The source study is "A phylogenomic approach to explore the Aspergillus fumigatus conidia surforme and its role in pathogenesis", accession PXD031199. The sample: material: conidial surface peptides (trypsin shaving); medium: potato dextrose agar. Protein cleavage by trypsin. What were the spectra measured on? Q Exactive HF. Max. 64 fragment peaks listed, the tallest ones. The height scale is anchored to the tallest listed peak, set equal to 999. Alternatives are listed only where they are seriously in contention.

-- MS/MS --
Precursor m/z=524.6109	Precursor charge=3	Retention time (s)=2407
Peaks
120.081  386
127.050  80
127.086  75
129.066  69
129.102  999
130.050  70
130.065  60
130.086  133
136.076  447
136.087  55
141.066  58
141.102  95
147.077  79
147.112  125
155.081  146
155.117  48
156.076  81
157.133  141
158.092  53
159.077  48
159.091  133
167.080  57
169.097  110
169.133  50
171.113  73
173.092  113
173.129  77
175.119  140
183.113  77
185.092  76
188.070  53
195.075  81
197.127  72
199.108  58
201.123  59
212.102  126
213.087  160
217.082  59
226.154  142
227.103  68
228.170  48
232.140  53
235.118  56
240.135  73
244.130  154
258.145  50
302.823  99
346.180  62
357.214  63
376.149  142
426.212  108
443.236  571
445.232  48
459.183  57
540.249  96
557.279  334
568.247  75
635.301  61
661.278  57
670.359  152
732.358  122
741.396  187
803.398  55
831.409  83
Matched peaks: 175.119 y1 +R, 232.140 y2 +G, 346.180 y3 +N, 443.236 y4 +P, 557.279 y5 +N, 670.359 y6 +I, 741.396 y7 +A, 228.170 b2 +VK, 357.214 b3 +E, 732.358 b6 +PDY, 831.409 b7 +V, 158.092 y1-NH3, 426.212 y4-NH3, 540.249 y5-NH3, 376.149 internal-PDY, 136.076 imm Y
Peptide matches: {"VKEPDYVAINPNGR": "very high, 99%"}
Modifications: none
Monoisotopic mass: 1570.8104 Da
Precursor mass error: +0.3 ppm
Explained intensity: 34%
Neutral mass: 1570.811 Da